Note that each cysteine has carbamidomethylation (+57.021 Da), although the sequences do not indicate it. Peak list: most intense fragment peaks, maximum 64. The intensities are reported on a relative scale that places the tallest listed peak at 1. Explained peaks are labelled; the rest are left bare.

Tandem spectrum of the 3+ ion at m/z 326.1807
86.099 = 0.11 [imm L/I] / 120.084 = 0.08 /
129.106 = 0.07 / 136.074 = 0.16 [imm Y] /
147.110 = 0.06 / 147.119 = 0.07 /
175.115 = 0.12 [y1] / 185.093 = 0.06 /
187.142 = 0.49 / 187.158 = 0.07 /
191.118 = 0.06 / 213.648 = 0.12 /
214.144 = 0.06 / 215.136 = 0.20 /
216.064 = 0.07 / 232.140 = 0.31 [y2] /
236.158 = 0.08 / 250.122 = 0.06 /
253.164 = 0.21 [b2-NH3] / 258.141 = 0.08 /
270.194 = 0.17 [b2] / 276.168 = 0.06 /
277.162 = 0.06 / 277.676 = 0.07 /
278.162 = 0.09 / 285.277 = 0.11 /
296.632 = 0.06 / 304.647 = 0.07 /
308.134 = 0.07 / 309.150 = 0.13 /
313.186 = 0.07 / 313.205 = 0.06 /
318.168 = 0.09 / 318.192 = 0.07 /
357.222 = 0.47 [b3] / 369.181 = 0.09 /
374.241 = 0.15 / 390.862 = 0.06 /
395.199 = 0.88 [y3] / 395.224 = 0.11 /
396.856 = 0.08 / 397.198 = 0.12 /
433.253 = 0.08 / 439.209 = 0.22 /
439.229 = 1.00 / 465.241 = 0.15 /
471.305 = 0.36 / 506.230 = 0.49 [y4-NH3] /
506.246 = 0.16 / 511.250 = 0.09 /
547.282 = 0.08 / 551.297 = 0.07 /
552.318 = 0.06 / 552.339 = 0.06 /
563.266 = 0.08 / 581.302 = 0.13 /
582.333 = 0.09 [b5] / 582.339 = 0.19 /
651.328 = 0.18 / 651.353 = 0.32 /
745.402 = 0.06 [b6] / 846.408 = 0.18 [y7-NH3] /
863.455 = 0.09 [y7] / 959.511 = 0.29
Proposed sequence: LRSPQYGR, probability 0.99
Modified residues: none
Molecular formula: C42H69N15O12
Monoisotopic mass: 975.5250 Da
Precursor mass error: -4.8 ppm
Share of listed intensity explained: 33%
Cleavages seen: 6 of 7
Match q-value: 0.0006
Protein's organism: Helicobacter pylori
Order taken from the database: P4-Q5

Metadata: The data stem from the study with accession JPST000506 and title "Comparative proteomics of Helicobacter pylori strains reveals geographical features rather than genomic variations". Conditions of this sample: organism: Helicobacter pylori. Enzyme used for proteolysis: trypsin.